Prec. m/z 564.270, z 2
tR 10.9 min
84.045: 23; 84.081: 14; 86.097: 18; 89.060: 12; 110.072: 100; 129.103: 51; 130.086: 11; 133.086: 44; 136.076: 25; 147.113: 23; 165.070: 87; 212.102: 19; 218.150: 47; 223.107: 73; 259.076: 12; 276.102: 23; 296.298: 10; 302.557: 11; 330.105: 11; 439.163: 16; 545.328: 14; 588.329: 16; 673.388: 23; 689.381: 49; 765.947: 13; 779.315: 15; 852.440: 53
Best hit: M(ox)QYTADAIAK
Confidence: fairly confident
Other possibilities: none close
Modifications: oxidation on M1 | Order not fixed by the main ion series: M1-Q2, A5-I8
What each peak is: 852.440 is y8 | 129.103 is y1-H2O | 689.381 is y7 | 218.150 is y2 | 136.076 is immonium Y | 84.045 is immonium Q-NH3 | 147.113 is y1 | 276.102 is b2 | 212.102 is b2-CH4SO | 86.097 is immonium L/I | 588.329 is y6 | 439.163 is b3 | 84.081 is immonium K-NH3 | 259.076 is b2-NH3 | 130.086 is y1-NH3

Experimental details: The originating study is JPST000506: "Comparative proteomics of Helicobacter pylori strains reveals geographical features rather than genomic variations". Bacterial cell lysates digested with trypsin, with phosphopeptide analysis; LC-MS/MS on Q Exactive and TripleTOF 5600 instruments. Sample conditions: organism: Helicobacter pylori. enzyme=trypsin.